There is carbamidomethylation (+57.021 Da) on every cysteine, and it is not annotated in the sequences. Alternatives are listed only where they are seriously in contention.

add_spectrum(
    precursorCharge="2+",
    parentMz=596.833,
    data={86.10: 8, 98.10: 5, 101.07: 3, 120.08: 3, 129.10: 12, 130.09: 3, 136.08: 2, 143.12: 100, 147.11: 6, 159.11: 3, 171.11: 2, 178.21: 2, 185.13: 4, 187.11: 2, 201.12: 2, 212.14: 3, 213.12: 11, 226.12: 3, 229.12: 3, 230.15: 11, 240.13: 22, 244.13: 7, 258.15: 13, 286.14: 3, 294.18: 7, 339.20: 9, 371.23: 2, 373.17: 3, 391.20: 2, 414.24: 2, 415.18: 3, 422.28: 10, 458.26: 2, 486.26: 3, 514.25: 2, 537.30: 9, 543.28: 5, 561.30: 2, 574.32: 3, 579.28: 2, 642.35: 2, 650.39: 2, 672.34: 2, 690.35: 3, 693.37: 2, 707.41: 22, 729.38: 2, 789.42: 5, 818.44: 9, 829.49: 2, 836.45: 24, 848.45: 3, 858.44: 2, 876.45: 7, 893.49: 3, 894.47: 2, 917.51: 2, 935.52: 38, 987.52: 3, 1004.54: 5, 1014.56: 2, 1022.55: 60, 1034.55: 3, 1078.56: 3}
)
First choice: [Acetyl]-KSLDGKSVGIF
ID confidence: high, 98%
Elemental formula: C54H89N13O17; Matched intensity: 64%; Bonds covered: 5 of 10; Stretches of unproven order: K6-F11
Annotated peaks:
143.12	a_1
1022.55	y_10
935.52	y_9
240.13	b_2-H2O
707.41	y_7
258.15	b_2
230.15	a_2
86.10	L/I immonium
244.13	SVG internal
543.28	b_5
1004.54	y_10-H2O
226.12	SVG-H2O internal
286.14	LDG internal
486.26	b_4
120.08	F immonium
229.12	LD internal
159.11	SV-CO internal
373.17	SLDG internal
187.11	SV internal
458.26	a_4
917.51	y_9-H2O
171.11	b_1
414.24	LDGK internal
650.39	y_6
371.23	b_3
201.12	SL internal

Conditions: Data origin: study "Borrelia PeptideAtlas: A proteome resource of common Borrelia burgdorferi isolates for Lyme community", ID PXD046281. The biological source of the sample is Borreliella burgdorferi. Sample conditions: run type: fraction series; strain: B31-5A4; extract: total proteome, high pH reversed-phase fractionation; fraction: fraction 1.